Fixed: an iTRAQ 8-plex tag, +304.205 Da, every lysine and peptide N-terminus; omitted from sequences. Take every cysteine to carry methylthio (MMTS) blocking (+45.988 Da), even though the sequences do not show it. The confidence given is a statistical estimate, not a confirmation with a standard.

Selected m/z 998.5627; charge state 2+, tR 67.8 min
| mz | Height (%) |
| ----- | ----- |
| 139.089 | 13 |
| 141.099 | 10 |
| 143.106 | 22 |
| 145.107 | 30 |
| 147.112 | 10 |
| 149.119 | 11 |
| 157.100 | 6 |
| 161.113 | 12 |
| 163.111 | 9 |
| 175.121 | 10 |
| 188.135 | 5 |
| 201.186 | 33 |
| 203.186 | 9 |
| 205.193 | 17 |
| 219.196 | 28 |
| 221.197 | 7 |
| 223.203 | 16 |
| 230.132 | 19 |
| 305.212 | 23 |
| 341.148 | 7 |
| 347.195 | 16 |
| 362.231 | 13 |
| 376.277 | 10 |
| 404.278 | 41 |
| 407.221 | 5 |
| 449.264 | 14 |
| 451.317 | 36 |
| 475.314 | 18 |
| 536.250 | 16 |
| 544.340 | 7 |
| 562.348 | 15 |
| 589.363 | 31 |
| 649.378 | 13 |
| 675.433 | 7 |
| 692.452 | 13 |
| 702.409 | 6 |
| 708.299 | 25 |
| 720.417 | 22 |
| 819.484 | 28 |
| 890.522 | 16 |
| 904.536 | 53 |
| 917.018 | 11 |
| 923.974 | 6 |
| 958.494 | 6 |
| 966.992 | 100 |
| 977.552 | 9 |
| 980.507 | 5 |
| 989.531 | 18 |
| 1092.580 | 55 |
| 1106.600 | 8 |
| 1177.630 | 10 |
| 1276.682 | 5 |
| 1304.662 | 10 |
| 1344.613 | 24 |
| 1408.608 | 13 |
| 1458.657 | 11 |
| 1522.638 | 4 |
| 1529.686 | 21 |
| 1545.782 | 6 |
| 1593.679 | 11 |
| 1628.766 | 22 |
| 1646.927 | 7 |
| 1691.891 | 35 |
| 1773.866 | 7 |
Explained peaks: b9 = 1092.580, y5 = 904.536, y1 = 451.317, b6 = 819.484, cleaved tag = 305.212, b5 = 720.417, b7 = 890.522, b3 = 562.348, b2 = 449.264, y3 = 692.452, b1 = 362.231, b4 = 649.378, y8 = 1177.630, b11 = 1304.662, b8 = 977.552, y7 = 1106.600, b3-H2O = 544.340, y3-NH3 = 675.433, b5-H2O = 702.409
Putative IDs:
1) GSISAVASDPDQLK: 99%
Elemental formula: C72[13C]14H146N22[15N]2O29 | Error: +0.5 ppm | Intensity explained: 32% | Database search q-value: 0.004 | Neutral mass: 1995.111 Da

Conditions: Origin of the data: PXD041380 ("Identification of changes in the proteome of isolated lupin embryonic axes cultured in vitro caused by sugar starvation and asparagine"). Organisms in this study: Lupinus albus and Lupinus mutabilis. Experimental condition: material: embryonic axes; time: 96 h in vitro culture; medium: Heller medium. Proteins were subjected to digestion with trypsin. The instrument used was Q Exactive.